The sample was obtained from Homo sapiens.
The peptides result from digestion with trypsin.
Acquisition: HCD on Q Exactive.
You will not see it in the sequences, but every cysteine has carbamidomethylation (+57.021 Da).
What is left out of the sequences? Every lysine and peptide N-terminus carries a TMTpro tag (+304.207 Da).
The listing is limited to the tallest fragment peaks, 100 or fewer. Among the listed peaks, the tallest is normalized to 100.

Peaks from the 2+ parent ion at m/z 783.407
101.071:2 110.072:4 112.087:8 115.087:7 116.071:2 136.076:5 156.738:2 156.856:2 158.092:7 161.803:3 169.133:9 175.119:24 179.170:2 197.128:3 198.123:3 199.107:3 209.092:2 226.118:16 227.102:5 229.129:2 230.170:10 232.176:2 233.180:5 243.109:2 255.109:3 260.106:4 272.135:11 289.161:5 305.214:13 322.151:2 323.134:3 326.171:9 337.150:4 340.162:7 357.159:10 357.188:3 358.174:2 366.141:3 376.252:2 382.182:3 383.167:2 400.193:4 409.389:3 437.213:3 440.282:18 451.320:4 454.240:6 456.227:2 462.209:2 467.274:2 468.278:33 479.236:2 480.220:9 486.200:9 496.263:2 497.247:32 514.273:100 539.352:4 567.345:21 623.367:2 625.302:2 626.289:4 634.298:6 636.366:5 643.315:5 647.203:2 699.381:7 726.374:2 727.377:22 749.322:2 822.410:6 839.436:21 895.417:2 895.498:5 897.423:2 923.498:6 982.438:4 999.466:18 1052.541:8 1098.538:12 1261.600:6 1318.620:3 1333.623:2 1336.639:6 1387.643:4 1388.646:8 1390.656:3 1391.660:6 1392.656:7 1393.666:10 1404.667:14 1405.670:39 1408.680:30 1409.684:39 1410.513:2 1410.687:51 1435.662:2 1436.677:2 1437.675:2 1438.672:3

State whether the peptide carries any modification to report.
No, none.

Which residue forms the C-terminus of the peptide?
Residue: arginine (R).

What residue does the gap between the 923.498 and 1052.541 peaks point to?
Observed difference: 129.043. Matching residue: glutamate (E). Residue mass: 129.043.

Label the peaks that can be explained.
175.12 -> y1 | 289.16 -> y2 | 514.27 -> y4 | 643.32 -> y5 | 839.44 -> y7 | 999.47 -> y8 | 1098.54 -> y9 | 468.28 -> b1 | 567.35 -> b2 | 727.38 -> b3 | 923.50 -> b5 | 1052.54 -> b6 | 158.09 -> y1-17 | 272.14 -> y2-17 | 400.19 -> y3-17 | 496.26 -> y4-18 | 497.25 -> y4-17 | 625.30 -> y5-18 | 626.29 -> y5-17 | 822.41 -> y7-17 | 982.44 -> y8-17 | 440.28 -> a1 | 539.35 -> a2 | 699.38 -> a3 | 895.50 -> a5 | 169.13 -> internal PV-28 | 197.13 -> internal PV | 198.12 -> internal PQ-28 | 199.11 -> internal EP-28 | 209.09 -> internal EP-18 | 226.12 -> internal PQ | 227.10 -> internal EP | 243.11 -> internal QN | 260.11 -> internal VC | 326.17 -> internal PVE | 340.16 -> internal PQN | 357.16 -> internal VCP | 456.23 -> internal VCPV | 486.20 -> internal CPVE | 101.07 -> imm(Q) | 112.09 -> imm(R-17) | 136.08 -> imm(Y) | 305.21 -> tag ion

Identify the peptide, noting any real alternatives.
1) YVCPVEPQNR - confident, 99%

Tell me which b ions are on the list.
b1, b2, b3, b5 and b6.

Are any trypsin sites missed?
Zero.